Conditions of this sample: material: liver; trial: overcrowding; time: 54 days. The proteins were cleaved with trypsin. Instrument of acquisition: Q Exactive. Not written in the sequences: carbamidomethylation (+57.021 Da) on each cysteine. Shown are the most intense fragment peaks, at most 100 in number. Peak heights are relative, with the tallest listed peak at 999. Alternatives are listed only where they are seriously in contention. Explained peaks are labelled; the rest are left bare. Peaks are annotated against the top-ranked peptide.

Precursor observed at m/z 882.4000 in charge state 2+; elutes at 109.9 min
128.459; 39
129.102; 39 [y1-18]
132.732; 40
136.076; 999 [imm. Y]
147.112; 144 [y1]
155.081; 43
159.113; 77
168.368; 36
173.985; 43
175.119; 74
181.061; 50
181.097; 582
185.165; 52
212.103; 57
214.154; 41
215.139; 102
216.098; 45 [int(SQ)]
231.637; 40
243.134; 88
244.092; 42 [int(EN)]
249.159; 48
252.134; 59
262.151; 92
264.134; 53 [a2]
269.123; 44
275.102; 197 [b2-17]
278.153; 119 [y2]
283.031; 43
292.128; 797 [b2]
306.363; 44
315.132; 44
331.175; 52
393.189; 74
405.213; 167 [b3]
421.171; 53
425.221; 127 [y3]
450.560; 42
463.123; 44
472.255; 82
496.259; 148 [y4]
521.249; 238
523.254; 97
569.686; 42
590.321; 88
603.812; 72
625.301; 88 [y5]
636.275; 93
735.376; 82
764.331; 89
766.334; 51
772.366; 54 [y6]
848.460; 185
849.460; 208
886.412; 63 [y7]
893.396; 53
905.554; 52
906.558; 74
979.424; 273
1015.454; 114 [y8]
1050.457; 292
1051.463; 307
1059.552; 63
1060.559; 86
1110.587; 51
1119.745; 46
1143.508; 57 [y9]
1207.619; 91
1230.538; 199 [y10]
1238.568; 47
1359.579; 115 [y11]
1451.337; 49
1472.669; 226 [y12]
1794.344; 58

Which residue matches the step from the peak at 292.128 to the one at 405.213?
Observed 113.085, residue mass 113.084, matched to leucine or isoleucine (L/I).

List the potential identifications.
YQLESQENFEAFMK [secure, 99%]
Probable second peptide in the scan: LEQLHNLPGGFLSSVASQQDGAMSR, 3+, precursor 881.44. Ions: y1 175.12, b2 243.13, y2 262.15, y3 393.19, y5 521.25, y6 636.28, b6 735.38, y7 764.33, b7 848.46, y9 979.42, y10 1050.46, b10 1059.55